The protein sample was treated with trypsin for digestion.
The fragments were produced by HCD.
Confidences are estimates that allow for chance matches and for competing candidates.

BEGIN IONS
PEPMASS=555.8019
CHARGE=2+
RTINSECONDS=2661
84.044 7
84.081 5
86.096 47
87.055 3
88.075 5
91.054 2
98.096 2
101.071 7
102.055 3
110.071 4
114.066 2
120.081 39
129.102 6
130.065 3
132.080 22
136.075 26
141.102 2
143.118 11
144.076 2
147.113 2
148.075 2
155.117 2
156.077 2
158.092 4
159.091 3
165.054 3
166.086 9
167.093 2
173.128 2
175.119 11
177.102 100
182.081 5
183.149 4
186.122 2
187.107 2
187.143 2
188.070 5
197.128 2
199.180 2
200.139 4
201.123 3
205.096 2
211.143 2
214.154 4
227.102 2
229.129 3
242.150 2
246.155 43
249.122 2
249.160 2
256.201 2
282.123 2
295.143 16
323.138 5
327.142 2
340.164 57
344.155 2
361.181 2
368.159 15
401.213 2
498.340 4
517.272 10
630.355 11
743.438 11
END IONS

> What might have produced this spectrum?
* [Carbamidomethyl]-FYLLGVDAR | 90%

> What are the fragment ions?
177.10 is a1, 340.16 is a2, 86.10 is imm L/I, 246.16 is y2, 120.08 is imm F, 136.08 is imm Y, 368.16 is b2, 175.12 is y1, 743.44 is y7, 630.36 is y6, 517.27 is y5, 158.09 is y1-17, 229.13 is y2-17, 344.16 is y3-17, 205.10 is b1, 361.18 is y3

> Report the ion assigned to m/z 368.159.
m/z 368.159 is labelled b2, which refers to the first 2 residues (FY), charge 1+.

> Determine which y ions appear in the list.
y1, y2, y3, y5, y6 and y7.